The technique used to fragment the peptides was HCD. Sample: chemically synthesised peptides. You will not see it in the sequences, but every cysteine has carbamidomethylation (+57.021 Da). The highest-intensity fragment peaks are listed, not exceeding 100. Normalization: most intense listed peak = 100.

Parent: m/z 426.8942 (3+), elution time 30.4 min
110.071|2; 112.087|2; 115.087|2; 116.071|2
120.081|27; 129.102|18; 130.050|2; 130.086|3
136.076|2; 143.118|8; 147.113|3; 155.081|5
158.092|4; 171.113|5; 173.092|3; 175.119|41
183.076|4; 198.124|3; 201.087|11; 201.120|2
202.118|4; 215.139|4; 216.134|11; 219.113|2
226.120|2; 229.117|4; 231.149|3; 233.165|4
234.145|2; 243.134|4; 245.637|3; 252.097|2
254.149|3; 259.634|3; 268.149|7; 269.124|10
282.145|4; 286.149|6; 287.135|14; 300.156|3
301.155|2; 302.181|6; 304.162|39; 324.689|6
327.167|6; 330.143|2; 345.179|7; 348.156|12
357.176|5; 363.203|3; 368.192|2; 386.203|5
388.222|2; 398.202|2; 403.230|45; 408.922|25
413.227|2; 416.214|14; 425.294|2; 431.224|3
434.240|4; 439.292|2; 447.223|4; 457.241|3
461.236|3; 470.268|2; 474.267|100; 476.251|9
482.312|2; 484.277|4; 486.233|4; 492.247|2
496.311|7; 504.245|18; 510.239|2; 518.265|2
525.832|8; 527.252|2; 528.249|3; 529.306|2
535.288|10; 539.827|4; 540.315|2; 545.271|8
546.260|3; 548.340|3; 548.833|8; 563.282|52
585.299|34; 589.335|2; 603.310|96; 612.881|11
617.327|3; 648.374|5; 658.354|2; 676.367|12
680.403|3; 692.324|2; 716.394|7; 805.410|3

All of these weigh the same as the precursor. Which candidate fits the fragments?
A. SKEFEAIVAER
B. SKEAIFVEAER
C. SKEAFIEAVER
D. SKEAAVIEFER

It's C: SKEAFIEAVER.

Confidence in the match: very strong
Assigned peaks: immonium R-NH3 112.087 | immonium F 120.081 | internal-AV-CO 143.118 | y1-NH3 158.092 | internal-AV 171.113 | b3^2+ 173.092 | y1 175.119 | internal-EA-H2O 183.076 | b2-H2O 198.124 | internal-EA 201.087 | y3^2+ 202.118 | internal-IE-CO 215.139 | b2 216.134 | internal-AF 219.113 | internal-VE 229.117 | internal-IE 243.134 | b5^2+ 282.145 | y2-H2O 286.149 | y2-NH3 287.135 | internal-EAV 300.156 | y2 304.162 | b3-H2O 327.167 | internal-EAF-H2O 330.143 | b3 345.179 | internal-EAF 348.156 | y3-NH3 386.203 | a4 388.222 | b4-H2O 398.202 | y3 403.230 | b4 416.214 | y4-NH3 457.241 | internal-EAFI 461.236 | y4 474.267 | internal-KEAF 476.251 | a5 535.288 | b5-H2O 545.271 | b5-NH3 546.260 | b5 563.282 | y5-H2O 585.299 | y5 603.310 | a6 648.374 | b6-H2O 658.354 | b6 676.367 | y6 716.394 | b7 805.410